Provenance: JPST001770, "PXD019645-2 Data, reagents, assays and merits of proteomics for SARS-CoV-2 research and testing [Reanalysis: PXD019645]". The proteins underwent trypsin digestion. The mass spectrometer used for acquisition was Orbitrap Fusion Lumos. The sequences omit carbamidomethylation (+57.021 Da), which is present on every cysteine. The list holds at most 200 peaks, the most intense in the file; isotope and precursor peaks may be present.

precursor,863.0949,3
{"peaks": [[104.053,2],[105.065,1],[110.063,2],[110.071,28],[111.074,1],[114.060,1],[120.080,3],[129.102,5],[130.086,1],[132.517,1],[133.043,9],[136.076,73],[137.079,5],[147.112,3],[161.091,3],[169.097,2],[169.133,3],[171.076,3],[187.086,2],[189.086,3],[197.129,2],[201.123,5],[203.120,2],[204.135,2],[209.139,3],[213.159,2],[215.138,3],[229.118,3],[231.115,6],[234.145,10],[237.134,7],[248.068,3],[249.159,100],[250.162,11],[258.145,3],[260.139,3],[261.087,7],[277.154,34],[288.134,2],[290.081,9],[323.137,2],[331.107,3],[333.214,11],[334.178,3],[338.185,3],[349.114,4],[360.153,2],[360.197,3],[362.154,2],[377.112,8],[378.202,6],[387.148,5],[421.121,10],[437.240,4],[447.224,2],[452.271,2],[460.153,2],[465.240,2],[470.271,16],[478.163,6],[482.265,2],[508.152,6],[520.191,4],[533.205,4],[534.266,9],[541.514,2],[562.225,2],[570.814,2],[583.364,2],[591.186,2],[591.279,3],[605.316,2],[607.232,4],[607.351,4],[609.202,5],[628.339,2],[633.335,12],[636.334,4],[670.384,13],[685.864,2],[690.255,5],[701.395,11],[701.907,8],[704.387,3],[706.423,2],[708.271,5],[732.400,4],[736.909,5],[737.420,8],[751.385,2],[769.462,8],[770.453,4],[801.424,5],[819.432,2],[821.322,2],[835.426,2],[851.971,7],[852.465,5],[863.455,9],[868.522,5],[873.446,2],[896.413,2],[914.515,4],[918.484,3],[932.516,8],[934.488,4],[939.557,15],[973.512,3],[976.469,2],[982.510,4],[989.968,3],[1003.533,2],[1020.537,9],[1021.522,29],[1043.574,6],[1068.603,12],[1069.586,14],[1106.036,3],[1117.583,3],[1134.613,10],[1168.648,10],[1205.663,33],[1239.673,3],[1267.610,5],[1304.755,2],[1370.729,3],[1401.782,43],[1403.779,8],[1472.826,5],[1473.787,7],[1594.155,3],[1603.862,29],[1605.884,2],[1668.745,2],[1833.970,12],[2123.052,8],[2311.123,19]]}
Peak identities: 147.11: y1; 234.15: y2; 333.21: y3; 470.27: y4; 583.36: y5; 670.38: y6; 769.46: y7; 868.52: y8; 939.56: y9; 1068.60: y10; 1205.66: y11; 1401.78: y13; 701.40: y13++; 1472.83: y14; 736.91: y14++; 1603.86: y15; 851.97: y16++; 1833.97: y17; 2123.05: y19; 2311.12: y21; 277.15: b2; 378.20: b3; 465.24: b4; 129.10: y1-H2O; 130.09: y1-NH3; 973.51: y18-NH3++; 360.20: b3-H2O; 447.22: b4-H2O; 249.16: a2; 437.24: a4; 161.09: int TS-CO; 169.10: int AP; 169.13: int PV-CO; 171.08: int TS-H2O; 189.09: int TS; 197.13: int PV; 201.12: int SL; 203.12: int MV-CO; 209.14: int VH-CO; 215.14: int IT; 231.12: int MV; 237.13: int VH; 248.07: int SC; 290.08: int CE; 362.15: int MVM; 377.11: int SCE; 421.12: int CEM; 478.16: int TSCE; 508.15: int SCEM; 520.19: int CEMV; 534.27: int PVHEA; 633.34: int PVHEAV; 104.05: immonium M; 110.07: immonium H; 133.04: immonium C(cam); 136.08: immonium Y; 111.07: immonium H 13C; 137.08: immonium Y 13C; 250.16: a2 13C
Candidate: YITSCEMVMAPVHEAVVSLHVSK [99%]
PTMs: only the fixed ones
Molecular formula: C113H183N29O34S3
Calculated monoisotopic mass: 2586.2644 Da
Mass error: -0.6 ppm
Share of listed intensity explained: 68%
Bond coverage: 19 of 22
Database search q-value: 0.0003
Precursor neutral mass: 2586.263 Da
Order taken from the database: Y1-I2, C5-E6, P11-V12